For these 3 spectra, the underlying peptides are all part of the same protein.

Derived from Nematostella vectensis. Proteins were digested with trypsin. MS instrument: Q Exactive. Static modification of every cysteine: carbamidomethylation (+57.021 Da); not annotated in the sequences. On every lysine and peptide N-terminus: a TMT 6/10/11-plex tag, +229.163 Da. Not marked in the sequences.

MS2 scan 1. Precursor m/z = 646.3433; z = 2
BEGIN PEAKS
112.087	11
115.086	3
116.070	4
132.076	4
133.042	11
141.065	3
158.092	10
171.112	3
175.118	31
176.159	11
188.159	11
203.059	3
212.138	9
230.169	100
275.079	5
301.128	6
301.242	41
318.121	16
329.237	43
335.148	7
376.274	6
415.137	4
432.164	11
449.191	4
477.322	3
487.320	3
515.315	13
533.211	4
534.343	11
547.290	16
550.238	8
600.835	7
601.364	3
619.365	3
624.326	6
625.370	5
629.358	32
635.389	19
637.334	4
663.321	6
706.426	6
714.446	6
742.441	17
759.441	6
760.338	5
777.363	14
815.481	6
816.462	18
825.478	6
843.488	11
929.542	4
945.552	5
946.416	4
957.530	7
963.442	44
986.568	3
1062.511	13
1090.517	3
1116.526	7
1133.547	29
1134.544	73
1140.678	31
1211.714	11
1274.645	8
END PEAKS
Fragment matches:
m/z 175.118: y(1)
m/z 335.148: y(2)
m/z 449.191: y(3)
m/z 550.238: y(4)
m/z 663.321: y(5)
m/z 777.363: y(6)
m/z 963.442: y(7)
m/z 329.237: b(1)
m/z 515.315: b(2)
m/z 629.358: b(3)
m/z 742.441: b(4)
m/z 843.488: b(5)
m/z 957.530: b(6)
m/z 158.092: y(1)-NH3
m/z 318.121: y(2)-NH3
m/z 432.164: y(3)-NH3
m/z 533.211: y(4)-NH3
m/z 760.338: y(6)-NH3
m/z 946.416: y(7)-NH3
m/z 825.478: b(5)-H2O
m/z 301.242: a(1)
m/z 487.320: a(2)
m/z 601.364: a(3)
m/z 714.446: a(4)
m/z 929.542: a(6)
m/z 637.334: p-H2O²⁺
m/z 275.079: internal NC
m/z 301.128: internal WN
m/z 112.087: immonium R-NH3
m/z 133.042: immonium C(cam)
m/z 230.169: intact tag
Call: VWNLTNCR (99%)

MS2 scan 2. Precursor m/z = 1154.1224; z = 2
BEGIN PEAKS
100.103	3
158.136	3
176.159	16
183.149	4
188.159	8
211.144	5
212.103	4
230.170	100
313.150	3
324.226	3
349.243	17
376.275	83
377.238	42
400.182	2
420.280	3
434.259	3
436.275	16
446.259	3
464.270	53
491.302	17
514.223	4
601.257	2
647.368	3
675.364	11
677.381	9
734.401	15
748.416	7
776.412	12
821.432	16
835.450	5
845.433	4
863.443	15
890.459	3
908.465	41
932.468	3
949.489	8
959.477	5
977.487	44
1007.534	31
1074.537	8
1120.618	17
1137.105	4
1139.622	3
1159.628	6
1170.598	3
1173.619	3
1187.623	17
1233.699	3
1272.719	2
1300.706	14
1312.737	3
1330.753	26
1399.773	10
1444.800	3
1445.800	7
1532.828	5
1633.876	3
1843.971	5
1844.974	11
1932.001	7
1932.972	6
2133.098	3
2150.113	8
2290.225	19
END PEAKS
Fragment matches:
m/z 376.275: y(1)
m/z 491.302: y(2)
m/z 677.381: y(3)
m/z 734.401: y(4)
m/z 821.432: y(5)
m/z 908.465: y(6)
m/z 1007.534: y(7)
m/z 1120.618: y(8)
m/z 1233.699: y(9)
m/z 1330.753: y(10)
m/z 1444.800: y(11)
m/z 1843.971: y(15)
m/z 377.238: b(1)
m/z 464.270: b(2)
m/z 675.364: b(4)
m/z 776.412: b(5)
m/z 863.443: b(6)
m/z 977.487: b(7)
m/z 1074.537: b(8)
m/z 1187.623: b(9)
m/z 1300.706: b(10)
m/z 1399.773: b(11)
m/z 890.459: y(6)-H2O
m/z 1312.737: y(10)-H2O
m/z 446.259: b(2)-H2O
m/z 845.433: b(6)-H2O
m/z 959.477: b(7)-H2O
m/z 1170.598: b(9)-NH3
m/z 349.243: a(1)
m/z 436.275: a(2)
m/z 647.368: a(4)
m/z 748.416: a(5)
m/z 835.450: a(6)
m/z 949.489: a(7)
m/z 1159.628: a(9)
m/z 1272.719: a(10)
m/z 183.149: internal PI-CO
m/z 211.144: internal PI
m/z 212.103: internal PN
m/z 313.150: internal PNT
m/z 324.226: internal PII
m/z 400.182: internal SPNT
m/z 514.223: internal PNTSN
m/z 230.170: intact tag
Call: FSPNTSNPIIVSSGWDK (99%)

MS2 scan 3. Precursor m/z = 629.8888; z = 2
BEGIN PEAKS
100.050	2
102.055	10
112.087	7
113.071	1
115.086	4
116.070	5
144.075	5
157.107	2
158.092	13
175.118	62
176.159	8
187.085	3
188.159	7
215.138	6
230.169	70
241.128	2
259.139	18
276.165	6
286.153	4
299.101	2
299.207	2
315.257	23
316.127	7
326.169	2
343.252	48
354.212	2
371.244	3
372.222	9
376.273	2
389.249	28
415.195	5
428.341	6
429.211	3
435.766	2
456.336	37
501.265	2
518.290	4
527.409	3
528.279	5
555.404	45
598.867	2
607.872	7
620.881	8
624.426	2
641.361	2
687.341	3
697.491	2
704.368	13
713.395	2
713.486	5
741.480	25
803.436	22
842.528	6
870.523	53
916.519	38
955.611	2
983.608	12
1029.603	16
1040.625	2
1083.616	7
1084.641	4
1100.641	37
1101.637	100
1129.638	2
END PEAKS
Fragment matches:
m/z 175.118: y(1)
m/z 276.165: y(2)
m/z 389.249: y(3)
m/z 518.290: y(4)
m/z 704.368: y(5)
m/z 803.436: y(6)
m/z 916.519: y(7)
m/z 343.252: b(1)
m/z 456.336: b(2)
m/z 555.404: b(3)
m/z 741.480: b(4)
m/z 870.523: b(5)
m/z 983.608: b(6)
m/z 157.107: y(1)-H2O
m/z 158.092: y(1)-NH3
m/z 259.139: y(2)-NH3
m/z 372.222: y(3)-NH3
m/z 501.265: y(4)-NH3
m/z 687.341: y(5)-NH3
m/z 315.257: a(1)
m/z 428.341: a(2)
m/z 527.409: a(3)
m/z 713.486: a(4)
m/z 842.528: a(5)
m/z 955.611: a(6)
m/z 620.881: p-H2O²⁺
m/z 215.138: internal LT
m/z 286.153: internal VW
m/z 316.127: internal WE
m/z 415.195: internal VWE
m/z 429.211: internal WEL
m/z 528.279: internal IVWE
m/z 102.055: immonium E
m/z 112.087: immonium R-NH3
m/z 230.169: intact tag
Call: LIVWELTR (99%)

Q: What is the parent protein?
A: Small ribosomal subunit protein RACK1 (NEMVEDRAFT_v1g167953, A7S9A5).

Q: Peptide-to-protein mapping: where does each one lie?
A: LIVWELTR (40-47), FSPNTSNPIIVSSGWDK (156-172), VWNLTNCR (176-183).

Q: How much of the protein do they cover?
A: Sequence coverage is 10% (33 of 315 residues).